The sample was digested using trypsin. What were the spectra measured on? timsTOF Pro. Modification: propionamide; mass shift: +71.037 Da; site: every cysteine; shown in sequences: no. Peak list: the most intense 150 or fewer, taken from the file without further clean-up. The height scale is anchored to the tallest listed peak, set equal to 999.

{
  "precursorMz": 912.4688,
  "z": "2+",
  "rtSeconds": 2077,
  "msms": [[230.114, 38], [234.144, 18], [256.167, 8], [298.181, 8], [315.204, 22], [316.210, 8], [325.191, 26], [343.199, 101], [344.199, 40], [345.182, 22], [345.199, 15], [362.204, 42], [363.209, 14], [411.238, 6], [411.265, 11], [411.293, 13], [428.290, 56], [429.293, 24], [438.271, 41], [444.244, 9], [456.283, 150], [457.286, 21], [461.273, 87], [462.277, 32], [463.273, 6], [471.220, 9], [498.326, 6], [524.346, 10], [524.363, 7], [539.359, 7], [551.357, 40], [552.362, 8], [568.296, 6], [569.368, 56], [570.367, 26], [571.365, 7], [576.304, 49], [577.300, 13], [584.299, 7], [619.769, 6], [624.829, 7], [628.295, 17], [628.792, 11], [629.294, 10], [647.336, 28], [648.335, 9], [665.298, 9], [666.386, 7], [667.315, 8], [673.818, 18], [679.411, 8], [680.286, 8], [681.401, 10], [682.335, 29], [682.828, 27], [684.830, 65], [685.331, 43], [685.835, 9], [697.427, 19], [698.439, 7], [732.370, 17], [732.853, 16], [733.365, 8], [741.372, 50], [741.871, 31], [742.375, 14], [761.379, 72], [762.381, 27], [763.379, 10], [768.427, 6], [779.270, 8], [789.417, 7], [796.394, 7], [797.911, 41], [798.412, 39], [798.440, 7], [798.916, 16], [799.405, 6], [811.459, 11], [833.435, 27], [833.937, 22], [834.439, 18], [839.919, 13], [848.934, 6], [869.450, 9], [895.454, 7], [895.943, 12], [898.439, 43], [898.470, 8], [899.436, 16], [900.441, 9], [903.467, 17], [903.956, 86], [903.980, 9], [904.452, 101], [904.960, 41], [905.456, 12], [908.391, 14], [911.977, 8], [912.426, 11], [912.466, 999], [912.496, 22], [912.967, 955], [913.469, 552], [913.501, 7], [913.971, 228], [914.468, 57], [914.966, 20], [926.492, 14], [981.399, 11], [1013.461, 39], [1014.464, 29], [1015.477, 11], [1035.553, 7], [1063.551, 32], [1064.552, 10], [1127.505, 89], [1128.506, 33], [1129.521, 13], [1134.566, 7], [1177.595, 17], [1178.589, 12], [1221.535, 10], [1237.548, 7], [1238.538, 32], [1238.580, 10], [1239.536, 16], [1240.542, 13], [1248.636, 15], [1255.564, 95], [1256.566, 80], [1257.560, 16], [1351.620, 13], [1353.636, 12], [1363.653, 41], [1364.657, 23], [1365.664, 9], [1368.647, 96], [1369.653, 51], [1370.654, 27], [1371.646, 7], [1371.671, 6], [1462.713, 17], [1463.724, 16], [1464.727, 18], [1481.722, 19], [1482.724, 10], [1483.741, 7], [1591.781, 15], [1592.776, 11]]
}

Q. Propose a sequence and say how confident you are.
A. SAALLLQNDHNADVQSK
Reliability: high

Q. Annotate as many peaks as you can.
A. 230.114: b3; 234.144: y2; 256.167: internal-AAL; 315.204: a4; 316.210: a4 M+1; 325.191: b4-H2O; 343.199: b4; 344.199: b4 M+1; 345.182: y3-NH3; 345.199: b4 M+2; 362.204: y3; 363.209: y3 M+1; 428.290: a5; 429.293: a5 M+1; 438.271: b5-H2O; 444.244: y4-NH3; 456.283: b5; 457.286: b5 M+1; 461.273: y4; 462.277: y4 M+1; 471.220: internal-LQND; 551.357: b6-H2O; 552.362: b6-H2O M+1; 569.368: b6; 570.367: b6 M+1; 571.365: b6 M+2; 576.304: y5; 619.769: y11-NH3 2+; 624.829: b12 2+; 628.295: y11 2+; 628.792: y11 2+ M+1; 629.294: y11 2+ M+2; 647.336: y6; 648.335: y6 M+1; 673.818: b13-NH3 2+; 679.411: b7-H2O; 682.335: b13 2+; 684.830: y12 2+; 685.331: y12 2+ M+1; 685.835: y12 2+ M+2; 697.427: b7; 732.370: y13-H2O 2+; 732.853: y13-NH3 2+; 741.372: y13 2+; 741.871: y13 2+ M+1; 742.375: y13 2+ M+2; 761.379: y7; 762.381: y7 M+1; 763.379: y7 M+2; 797.911: y14 2+; 798.412: y14 2+ M+1; 798.916: y14 2+ M+2; 811.459: b8; 833.435: y15 2+; 833.937: y15 2+ M+1; 834.439: y15 2+ M+2; 898.439: y8; 899.436: y8 M+1; 900.441: y8 M+2; 903.467: p-H2O 2+; 903.956: p-NH3 2+; 904.452: p-NH3 2+ M+1; 904.960: p-NH3 2+ M+2; 905.456: p-NH3 2+ M+3; 912.466: p 2+; 912.967: p 2+ M+1; 913.469: p 2+ M+2; 913.971: p 2+ M+3; 926.492: b9; 1013.461: y9; 1014.464: y9 M+1; 1035.553: a10; 1063.551: b10; 1064.552: b10 M+1; 1127.505: y10; 1128.506: y10 M+1; 1177.595: b11; 1178.589: b11 M+1; 1237.548: y11-H2O; 1238.538: y11-NH3; 1239.536: y11-NH3 M+1; 1240.542: y11-NH3 M+2; 1248.636: b12; 1255.564: y11; 1256.566: y11 M+1; 1257.560: y11 M+2; 1351.620: y12-NH3; 1363.653: b13; 1364.657: b13 M+1; 1365.664: b13 M+2; 1368.647: y12; 1369.653: y12 M+1; 1370.654: y12 M+2; 1371.646: y12 M+3; 1462.713: b14; 1463.724: b14 M+1; 1464.727: y13-NH3; 1481.722: y13; 1482.724: y13 M+1

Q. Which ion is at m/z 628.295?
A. m/z 628.295 is identified as y11 2+, representing the last 11 residues (QNDHNADVQSK), charge 2+.

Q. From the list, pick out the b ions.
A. b3, b4, b5, b6, b7, b8, b9, b10, b11, b12, b13 and b14.

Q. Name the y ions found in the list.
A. y2, y3, y4, y5, y6, y7, y8, y9, y10, y11, y12, y13, y14 and y15.